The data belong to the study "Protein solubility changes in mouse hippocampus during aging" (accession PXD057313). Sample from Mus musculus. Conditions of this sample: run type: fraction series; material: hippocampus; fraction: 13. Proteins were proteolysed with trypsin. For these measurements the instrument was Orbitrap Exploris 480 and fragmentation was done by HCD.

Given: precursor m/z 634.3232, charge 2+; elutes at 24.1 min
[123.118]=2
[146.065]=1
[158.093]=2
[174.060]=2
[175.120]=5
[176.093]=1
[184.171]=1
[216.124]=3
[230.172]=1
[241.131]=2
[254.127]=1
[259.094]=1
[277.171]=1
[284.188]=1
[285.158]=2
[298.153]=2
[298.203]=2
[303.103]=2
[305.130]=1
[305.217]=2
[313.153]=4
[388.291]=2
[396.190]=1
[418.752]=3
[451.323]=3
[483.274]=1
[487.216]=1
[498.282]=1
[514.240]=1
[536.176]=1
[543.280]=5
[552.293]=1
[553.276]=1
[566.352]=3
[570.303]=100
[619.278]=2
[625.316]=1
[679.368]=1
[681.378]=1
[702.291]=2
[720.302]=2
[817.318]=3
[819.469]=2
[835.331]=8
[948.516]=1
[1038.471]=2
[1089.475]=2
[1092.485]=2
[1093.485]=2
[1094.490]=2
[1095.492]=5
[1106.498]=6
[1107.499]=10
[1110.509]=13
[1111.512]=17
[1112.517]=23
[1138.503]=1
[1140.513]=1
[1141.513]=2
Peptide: [Acetyl]-MEEGGRDK[TMTpro]
Est. probability: 90%
Elemental formula: C45[13C]7H87N13[15N]2O19S
Calculated mass: 1266.6199 Da
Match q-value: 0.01
Protein match: 26S proteasome non-ATPase regulatory subunit 2 (Psmd2, Q8VDM4)
Residues: 1-8
Organism: Mus musculus
Peak assignments: 146.07 -> a1, 174.06 -> b1, 303.10 -> b2, 305.22 -> intact tag, 418.75 -> y5++, 451.32 -> y1, 483.27 -> y6++, 566.35 -> y2, 625.32 -> precursor-H2O++, 702.29 -> b6, 817.32 -> b7, 819.47 -> y5-NH3, 948.52 -> y6-NH3